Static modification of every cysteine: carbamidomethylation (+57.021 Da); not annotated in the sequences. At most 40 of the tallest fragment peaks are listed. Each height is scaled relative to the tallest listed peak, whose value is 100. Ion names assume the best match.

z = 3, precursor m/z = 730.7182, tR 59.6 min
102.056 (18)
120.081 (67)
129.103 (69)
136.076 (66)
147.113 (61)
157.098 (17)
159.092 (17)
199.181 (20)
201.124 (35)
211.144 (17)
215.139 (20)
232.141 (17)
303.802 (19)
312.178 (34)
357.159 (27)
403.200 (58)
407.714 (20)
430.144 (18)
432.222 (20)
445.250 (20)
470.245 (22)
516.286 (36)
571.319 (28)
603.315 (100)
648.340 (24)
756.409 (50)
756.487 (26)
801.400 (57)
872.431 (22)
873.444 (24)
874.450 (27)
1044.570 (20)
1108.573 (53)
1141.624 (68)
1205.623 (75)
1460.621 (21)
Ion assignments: 102.056 = immonium E; 120.081 = immonium F; 129.103 = y1-H2O; 147.113 = y1; 199.181 = a2; 211.144 = internal-IP; 215.139 = internal-TL; 357.159 = internal-APGM; 403.200 = internal-LM[Oxidation]AA; 445.250 = b4; 470.245 = internal-PGMAI; 516.286 = b5; 571.319 = y10-CH4SO²⁺; 603.315 = y10²⁺; 801.400 = b8; 872.431 = b9; 873.444 = y16²⁺; 1044.570 = y9-CH4SO; 1108.573 = y9; 1141.624 = y10-CH4SO; 1205.623 = y10
Likeliest peptide: ILM[Oxidation]AAPGMAIPPFIM[Oxidation]NTLEK
Confidence: good, 90%
Chemical formula: C99H164N22O27S3; Error: +1.3 ppm; Matched intensity: 68%; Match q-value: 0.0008; Source protein: Sideroflexin-1 (SFXN1, Q9H9B4); Neutral mass: 2189.133 Da

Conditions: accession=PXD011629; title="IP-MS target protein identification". The sample: material: SDS-PAGE gel band of immunoprecipitate; treatment: immunoprecipitation with monoclonal antibody; extract: antibody pull-down, in-gel digest. Digestion: trypsin. Fragmentation was carried out by HCD.